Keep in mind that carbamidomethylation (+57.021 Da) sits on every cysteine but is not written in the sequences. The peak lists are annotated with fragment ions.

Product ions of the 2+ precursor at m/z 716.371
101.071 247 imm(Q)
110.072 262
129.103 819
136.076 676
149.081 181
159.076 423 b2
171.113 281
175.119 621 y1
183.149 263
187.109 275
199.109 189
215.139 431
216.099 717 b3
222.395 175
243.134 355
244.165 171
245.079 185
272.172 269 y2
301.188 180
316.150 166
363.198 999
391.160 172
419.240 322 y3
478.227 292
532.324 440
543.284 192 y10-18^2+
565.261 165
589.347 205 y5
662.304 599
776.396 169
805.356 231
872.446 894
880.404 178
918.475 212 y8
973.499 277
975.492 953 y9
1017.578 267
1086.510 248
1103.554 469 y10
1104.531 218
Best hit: SAGLQGSNQAVFPR, probability 0.99
Mods: none | Bond coverage: 9 of 13 | Neutral mass: 1430.727 Da | Stretches of unproven order: S1-A2, S7-Q9, A10-V11

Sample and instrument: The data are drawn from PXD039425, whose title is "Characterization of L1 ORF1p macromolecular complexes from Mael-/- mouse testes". Species of origin: Mus musculus. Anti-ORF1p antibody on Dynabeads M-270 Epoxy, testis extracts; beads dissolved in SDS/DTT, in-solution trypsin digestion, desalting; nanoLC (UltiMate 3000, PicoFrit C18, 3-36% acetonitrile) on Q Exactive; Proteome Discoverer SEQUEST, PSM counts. Sample conditions: strain: C57BL/6; material: testis extract; genotype: Mael knockout; time: 3 months of age; treatment: anti-ORF1p immunoprecipitation; rnase treatment: none. Enzymatic digestion was performed using trypsin. For these measurements the instrument was Q Exactive and fragmentation was done by HCD.